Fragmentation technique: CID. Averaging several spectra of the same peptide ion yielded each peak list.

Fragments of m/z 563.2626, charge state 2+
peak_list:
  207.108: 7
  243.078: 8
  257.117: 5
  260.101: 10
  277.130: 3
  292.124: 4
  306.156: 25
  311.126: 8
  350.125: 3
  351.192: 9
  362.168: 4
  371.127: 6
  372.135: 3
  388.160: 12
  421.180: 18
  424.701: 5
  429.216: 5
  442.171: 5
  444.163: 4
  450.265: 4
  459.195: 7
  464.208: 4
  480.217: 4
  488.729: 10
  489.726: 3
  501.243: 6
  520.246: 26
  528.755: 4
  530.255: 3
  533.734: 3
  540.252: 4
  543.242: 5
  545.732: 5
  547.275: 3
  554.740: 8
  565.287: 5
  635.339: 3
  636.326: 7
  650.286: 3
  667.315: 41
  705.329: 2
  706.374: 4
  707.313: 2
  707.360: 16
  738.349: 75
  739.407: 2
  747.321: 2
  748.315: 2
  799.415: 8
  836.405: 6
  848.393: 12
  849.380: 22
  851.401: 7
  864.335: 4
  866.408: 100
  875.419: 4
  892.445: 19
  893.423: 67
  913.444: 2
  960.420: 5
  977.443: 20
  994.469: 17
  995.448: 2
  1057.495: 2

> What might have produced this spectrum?
MQQAFVDMR - 99%

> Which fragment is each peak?
243.078  b2-NH3
257.117  QQ internal
260.101  b2
306.156  y2
362.168  FVD internal
371.127  b3-NH3
372.135  b3-NH3 M+1
388.160  b3
421.180  y3
424.701  y7-H2O^2
442.171  b4-NH3
459.195  b4
488.729  y8-H2O^2
520.246  y4
554.740  precursor-NH3^2
650.286  y5-NH3
667.315  y5
705.329  b6
738.349  y6
848.393  y7-H2O
849.380  y7-NH3
866.408  y7
977.443  y8-NH3
994.469  y8

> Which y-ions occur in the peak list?
y2, y3, y4, y5, y6, y7 and y8.

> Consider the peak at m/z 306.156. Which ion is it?
The peak at m/z 306.156 is y2: the last 2 residues (MR), charge 1+.

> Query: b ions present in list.
b2, b3, b4 and b6.